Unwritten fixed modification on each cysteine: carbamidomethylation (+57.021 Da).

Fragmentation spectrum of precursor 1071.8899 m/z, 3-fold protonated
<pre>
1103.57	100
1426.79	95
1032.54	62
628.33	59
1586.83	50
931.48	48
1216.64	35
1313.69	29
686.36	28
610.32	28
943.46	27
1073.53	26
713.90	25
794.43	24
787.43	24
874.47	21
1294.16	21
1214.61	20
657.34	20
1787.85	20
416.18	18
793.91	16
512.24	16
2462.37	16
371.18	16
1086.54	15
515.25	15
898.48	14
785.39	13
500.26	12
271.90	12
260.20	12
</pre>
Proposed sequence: VQGTEIPSMSALVSQVCPLLATGSGNVQELK (fairly confident)
Modified residues: only the fixed ones
Monoisotopic mass: 3212.6421 Da
Error: +1.8 ppm
Cleavages seen: 14 of 30
Protein: Lipoprotein (MXAN_1426, Q1DCE0)
Protein positions: 109-139
Order not shown by the fragments: V1-E5, P7-M9, S10-L12, S14-V16, P18-L19, G25-E29, L30-K31
Identified fragments: {"1103.57": "y_11", "1426.79": "y_14", "1032.54": "y_10", "628.33": "b_6", "1586.83": "y_15", "931.48": "y_9", "1216.64": "y_12", "1313.69": "b_13", "610.32": "b_6-H2O", "943.46": "b_9", "713.90": "y_14^2+", "787.43": "y_7", "874.47": "y_8", "1214.61": "b_12", "1787.85": "b_17", "416.18": "internal QGTE", "793.91": "y_15^2+", "371.18": "internal CPL", "1086.54": "y_11-NH3", "515.25": "b_5", "898.48": "y_17-H2O^2+", "785.39": "y_15-NH3^2+", "500.26": "y_4-NH3", "260.20": "y_2"}

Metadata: Origin (species): Myxococcus xanthus DK 1622. Proteins were proteolysed with trypsin. The spectra come from Orbitrap Exploris 480, and fragmentation was by HCD.